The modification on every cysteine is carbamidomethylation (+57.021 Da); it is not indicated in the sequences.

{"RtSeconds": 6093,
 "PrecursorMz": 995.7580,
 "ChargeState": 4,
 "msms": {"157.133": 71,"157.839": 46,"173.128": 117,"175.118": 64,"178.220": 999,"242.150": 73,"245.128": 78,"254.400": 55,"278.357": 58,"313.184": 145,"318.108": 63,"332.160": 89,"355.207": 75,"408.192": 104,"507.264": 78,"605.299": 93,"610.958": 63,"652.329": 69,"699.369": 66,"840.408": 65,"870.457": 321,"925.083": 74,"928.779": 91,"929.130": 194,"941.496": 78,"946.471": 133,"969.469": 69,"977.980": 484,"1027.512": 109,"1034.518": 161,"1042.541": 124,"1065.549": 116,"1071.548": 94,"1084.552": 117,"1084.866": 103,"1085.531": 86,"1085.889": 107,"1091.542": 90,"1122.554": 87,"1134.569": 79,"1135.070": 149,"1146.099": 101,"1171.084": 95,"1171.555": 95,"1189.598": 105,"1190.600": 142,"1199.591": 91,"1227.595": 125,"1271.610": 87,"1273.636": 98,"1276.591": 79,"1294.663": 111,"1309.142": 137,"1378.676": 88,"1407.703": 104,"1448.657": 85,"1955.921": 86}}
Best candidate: ALQYEYASK(gg)GIFVQSLIPFYVATSM(ox)TAPSNFLHR (0.90)
Mods: a diglycine remnant of ubiquitin on K9 and oxidation on M25 | Formula: C184H275N45O52S | Matched intensity: 36% | Backbone bonds with an ion: 12 of 33 | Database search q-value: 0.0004 | Measured neutral mass: 3979.003 Da
Peak annotations:
mz,ion
157.133,a2
175.118,y1
313.184,b3
408.192,internal PFY
605.299,b5
652.329,y17^3+
870.457,y7
941.496,y8
969.469,y17-NH3^2+
977.980,y17^2+
1034.518,y18^2+
1042.541,y9
1071.548,y28^3+
1134.569,y20^2+
1135.070,y20^2+ M+1
1171.555,y10-H2O
1189.598,y10
1190.600,y10 M+1
1276.591,y11

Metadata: The sample was prepared from Homo sapiens. Conditions of this sample: strain: HEK293T; material: cells; genotype: mysterin RING finger mutant (H4014N) overexpression; extract: K-ε-GG ubiquitin remnant peptide enrichment. Proteolytic enzyme: trypsin. Measured on Orbitrap Fusion Lumos (HCD).